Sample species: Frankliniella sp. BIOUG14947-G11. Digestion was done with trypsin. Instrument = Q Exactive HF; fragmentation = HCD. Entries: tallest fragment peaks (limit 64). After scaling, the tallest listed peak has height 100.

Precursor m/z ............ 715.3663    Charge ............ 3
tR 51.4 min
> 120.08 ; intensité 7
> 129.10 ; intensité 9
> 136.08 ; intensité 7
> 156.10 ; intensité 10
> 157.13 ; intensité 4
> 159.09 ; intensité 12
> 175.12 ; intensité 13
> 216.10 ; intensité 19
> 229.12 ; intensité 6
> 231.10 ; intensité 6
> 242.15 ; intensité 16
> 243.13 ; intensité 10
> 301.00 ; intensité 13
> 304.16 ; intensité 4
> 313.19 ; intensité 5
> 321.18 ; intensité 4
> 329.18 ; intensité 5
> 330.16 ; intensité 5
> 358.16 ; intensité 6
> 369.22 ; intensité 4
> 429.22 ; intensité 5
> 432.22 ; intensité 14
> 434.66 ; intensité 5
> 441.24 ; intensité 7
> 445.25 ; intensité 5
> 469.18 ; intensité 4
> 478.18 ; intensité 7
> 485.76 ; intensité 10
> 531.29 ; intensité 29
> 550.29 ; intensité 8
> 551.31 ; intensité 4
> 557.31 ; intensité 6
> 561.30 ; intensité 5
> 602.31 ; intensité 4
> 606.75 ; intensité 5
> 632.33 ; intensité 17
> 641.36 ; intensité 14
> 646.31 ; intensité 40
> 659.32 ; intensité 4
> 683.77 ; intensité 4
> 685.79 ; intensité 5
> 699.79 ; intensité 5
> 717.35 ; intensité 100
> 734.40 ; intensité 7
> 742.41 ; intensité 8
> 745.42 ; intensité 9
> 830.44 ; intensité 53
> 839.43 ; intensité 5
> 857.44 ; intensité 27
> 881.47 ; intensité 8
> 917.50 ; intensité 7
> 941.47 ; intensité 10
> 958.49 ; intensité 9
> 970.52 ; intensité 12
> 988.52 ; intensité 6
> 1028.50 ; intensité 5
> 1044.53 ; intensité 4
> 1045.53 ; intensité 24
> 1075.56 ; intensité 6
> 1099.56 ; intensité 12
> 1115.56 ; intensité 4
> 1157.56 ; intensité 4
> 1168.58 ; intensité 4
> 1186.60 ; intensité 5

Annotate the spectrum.
y1 +R at 175.12, y2 +E at 304.16, y3 +Q at 432.22, y4 +V at 531.29, y5 +D at 646.31, y6 +A at 717.35, y7 +L at 830.44, y8 +Q at 958.49, y9 +S at 1045.53, b2 +LQ at 242.15, b3 +A at 313.19, b4 +Q at 441.24, b5 +K[Lactyl] at 641.36, b5^2 at 321.18, b6 +T at 742.41, b7 +D at 857.44, b7^2 at 429.22, b8 +L at 970.52, b8^2 at 485.76, b9 +E at 1099.56, b9^2 at 550.29, b10 +S at 1186.60, y8-NH3 at 941.47, y9-NH3 at 1028.50, b7-H2O at 839.43, b10-H2O at 1168.58, int SQ at 216.10, int DL at 229.12, int LE at 243.13, int QK[Lactyl] at 329.18, int TDL at 330.16, int DLE at 358.16

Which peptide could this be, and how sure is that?
1. LQAQK[Lactyl]TDLESQLADVQER | good

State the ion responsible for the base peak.
The ion at m/z 717.35 is y6, corresponding to the last 6 residues (ADVQER), charge 1+.